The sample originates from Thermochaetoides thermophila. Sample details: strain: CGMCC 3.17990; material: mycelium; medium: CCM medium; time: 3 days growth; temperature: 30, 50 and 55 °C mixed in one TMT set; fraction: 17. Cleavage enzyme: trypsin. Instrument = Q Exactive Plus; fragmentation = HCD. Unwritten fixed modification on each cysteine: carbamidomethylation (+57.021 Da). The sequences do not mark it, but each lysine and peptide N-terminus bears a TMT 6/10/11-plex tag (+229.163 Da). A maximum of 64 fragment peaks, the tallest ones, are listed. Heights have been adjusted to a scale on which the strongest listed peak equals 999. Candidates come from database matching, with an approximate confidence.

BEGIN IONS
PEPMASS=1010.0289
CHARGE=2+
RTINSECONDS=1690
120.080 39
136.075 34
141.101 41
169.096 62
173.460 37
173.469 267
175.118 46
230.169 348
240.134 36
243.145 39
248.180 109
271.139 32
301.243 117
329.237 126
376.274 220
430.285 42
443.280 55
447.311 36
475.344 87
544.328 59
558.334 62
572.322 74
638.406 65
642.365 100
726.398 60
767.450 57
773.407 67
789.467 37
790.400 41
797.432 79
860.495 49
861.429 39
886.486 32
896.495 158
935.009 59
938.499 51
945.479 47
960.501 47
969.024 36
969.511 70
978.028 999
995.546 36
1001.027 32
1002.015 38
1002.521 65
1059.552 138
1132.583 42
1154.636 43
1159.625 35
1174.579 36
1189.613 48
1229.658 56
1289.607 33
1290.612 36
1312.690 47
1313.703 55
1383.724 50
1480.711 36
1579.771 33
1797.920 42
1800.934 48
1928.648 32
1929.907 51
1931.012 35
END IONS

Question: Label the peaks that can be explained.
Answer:
ion	m/z
y1 +K	376.274
y2 +V	475.344
y3 +Y	638.406
y4 +E	767.450
y5 +E	896.495
y6 +Y	1059.552
y8 +AV	1229.658
b1 +V	329.237
b2 +N	443.280
b3 +E	572.322
b5 +AM[Oxidation]	790.400
b6 +A	861.429
b7 +V	960.501
y9-CH4SO	1312.690
y10-CH4SO	1383.724
b5-CH4SO	726.398
b6-CH4SO	797.432
b11-CH4SO	1480.711
b12-CH4SO	1579.771
a1	301.243
a3	544.328
prec-CH4SO^2	978.028
prec-H2O^2	1001.027
imm(Y)	136.075
whole tag	230.169
y9-CH4SO+i	1313.703

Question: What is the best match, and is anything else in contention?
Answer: VNEAM[Oxidation]AVYEEYVK
Assignment confidence: confident
Next best: none found